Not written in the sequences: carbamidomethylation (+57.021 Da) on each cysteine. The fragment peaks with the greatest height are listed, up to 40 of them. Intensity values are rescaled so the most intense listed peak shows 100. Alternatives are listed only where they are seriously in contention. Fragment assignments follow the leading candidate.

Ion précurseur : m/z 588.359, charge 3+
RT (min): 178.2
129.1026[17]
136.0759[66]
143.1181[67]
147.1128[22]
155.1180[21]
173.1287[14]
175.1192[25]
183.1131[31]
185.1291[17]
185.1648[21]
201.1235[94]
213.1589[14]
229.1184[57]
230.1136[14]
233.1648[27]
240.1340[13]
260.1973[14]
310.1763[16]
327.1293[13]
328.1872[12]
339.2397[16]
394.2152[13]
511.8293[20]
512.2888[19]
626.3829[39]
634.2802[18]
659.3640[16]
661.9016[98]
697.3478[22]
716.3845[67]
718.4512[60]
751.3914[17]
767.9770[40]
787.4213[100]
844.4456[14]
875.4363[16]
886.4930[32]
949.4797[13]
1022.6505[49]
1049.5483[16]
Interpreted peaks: 661.9016: y11^2+, 201.1235: a2, 229.1184: b2, 1022.6505: y8, 767.9770: y13^2+, 626.3829: y10^2+, 147.1128: y1, 185.1648: VL-CO internal, 511.8293: y8^2+, 129.1026: y1-H2O, 185.1291: LA internal, 310.1763: b3-H2O, 213.1589: VL internal, 260.1973: y2, 230.1136: TQ internal, 328.1872: b3
Proposed sequence: EVVLATQPLRPLWIK
Estimated confidence: 99%
Could also be: -
Modified residues: none | Cleavages seen: 7 of 14 | Observed mass: 1762.055 Da | Residues whose order the peaks leave open: E1-V2, T6-Q7, P8-W13

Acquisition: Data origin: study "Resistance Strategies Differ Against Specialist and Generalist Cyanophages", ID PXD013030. enzyme=trypsin. Instrument = Q Exactive; fragmentation = HCD.